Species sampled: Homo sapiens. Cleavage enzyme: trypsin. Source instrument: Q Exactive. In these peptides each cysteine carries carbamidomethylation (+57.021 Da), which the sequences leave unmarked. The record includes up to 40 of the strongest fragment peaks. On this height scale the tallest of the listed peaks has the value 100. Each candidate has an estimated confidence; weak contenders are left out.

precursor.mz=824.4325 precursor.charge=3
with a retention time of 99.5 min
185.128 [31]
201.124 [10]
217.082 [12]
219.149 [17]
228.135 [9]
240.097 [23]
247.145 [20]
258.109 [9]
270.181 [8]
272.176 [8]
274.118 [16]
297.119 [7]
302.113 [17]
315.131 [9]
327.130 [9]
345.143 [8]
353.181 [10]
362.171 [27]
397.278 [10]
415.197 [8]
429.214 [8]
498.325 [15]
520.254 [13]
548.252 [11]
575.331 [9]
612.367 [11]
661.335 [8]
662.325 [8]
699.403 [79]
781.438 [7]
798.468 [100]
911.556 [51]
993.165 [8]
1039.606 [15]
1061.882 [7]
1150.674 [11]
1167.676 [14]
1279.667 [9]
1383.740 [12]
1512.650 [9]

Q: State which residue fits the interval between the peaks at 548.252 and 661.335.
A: The two peaks differ by 113.083; this matches leucine or isoleucine (L/I), residue mass 113.084.

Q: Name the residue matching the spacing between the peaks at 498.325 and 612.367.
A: The peaks are 114.042 apart, matching asparagine (N) with residue mass 114.043.

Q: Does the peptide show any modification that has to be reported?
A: Yes. To be listed: a heavy SILAC label on R21.

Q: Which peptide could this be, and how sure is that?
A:
  VFDWIEANLSEQQIVSNTLVR[Label:13C(6)15N(4)] (confidence 0.99)

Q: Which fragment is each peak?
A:
| m/z | ion |
|---|---|
| 185.13 | y(1)+ |
| 201.12 | internal-LS |
| 217.08 | internal-SE |
| 219.15 | a(2)+ |
| 228.14 | internal-NL |
| 240.10 | internal-EQ-H2O |
| 247.15 | b(2)+ |
| 258.11 | internal-EQ |
| 274.12 | internal-DW-CO |
| 297.12 | internal-EAN-H2O |
| 302.11 | internal-DW |
| 315.13 | internal-EAN |
| 327.13 | internal-SEQ-H2O |
| 345.14 | internal-SEQ |
| 362.17 | b(3)+ |
| 397.28 | y(3)+ |
| 415.20 | internal-DWI |
| 429.21 | internal-WIE |
| 498.33 | y(4)+ |
| 520.25 | a(4)+ |
| 548.25 | b(4)+ |
| 575.33 | y(10)-H2O++ |
| 612.37 | y(5)+ |
| 661.34 | b(5)+ |
| 699.40 | y(6)+ |
| 781.44 | y(7)-NH3+ |
| 798.47 | y(7)+ |
| 911.56 | y(8)+ |
| 1039.61 | y(9)+ |
| 1167.68 | y(10)+ |
| 1279.67 | y(11)-NH3+ |
| 1383.74 | y(12)+ |

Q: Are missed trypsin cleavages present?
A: No missed sites.

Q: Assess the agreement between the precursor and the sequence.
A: The computed m/z is 824.4317; the error is therefore +1.0 ppm.

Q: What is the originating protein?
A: Eukaryotic translation initiation factor 4 gamma 1 (EIF4G1, Q04637), residues 1460 to 1480.

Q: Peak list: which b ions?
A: b2, b3, b4 and b5.